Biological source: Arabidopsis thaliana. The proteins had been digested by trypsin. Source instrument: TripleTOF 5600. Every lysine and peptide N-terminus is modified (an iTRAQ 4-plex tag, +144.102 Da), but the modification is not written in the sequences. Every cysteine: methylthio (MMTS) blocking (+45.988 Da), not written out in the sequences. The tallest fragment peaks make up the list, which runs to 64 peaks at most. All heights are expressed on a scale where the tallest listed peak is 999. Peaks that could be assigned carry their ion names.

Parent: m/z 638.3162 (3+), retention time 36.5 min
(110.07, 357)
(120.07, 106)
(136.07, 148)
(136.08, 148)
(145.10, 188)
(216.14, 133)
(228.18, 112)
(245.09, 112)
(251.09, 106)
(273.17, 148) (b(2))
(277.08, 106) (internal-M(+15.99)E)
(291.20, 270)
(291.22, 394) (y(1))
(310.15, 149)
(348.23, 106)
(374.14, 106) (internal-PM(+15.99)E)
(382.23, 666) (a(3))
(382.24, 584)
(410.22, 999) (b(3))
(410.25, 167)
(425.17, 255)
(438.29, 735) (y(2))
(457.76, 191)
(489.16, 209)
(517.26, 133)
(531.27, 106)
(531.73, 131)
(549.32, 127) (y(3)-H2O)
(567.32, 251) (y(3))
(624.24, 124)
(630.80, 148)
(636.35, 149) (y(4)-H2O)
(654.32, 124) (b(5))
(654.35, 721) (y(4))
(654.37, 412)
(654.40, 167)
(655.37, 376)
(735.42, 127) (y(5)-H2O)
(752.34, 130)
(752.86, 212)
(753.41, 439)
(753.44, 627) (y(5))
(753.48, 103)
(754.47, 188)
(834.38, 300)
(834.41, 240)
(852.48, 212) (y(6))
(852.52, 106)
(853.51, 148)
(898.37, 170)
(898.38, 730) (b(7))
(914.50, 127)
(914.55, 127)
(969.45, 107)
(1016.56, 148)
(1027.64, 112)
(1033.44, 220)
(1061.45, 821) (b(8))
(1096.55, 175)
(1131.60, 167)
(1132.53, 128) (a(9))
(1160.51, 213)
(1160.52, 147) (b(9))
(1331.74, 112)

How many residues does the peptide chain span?
It has 14 residues.

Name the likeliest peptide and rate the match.
AGHPM(+15.99)EDYVVSEFK (confidence 0.99)

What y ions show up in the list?
y1, y2, y3, y4, y5 and y6.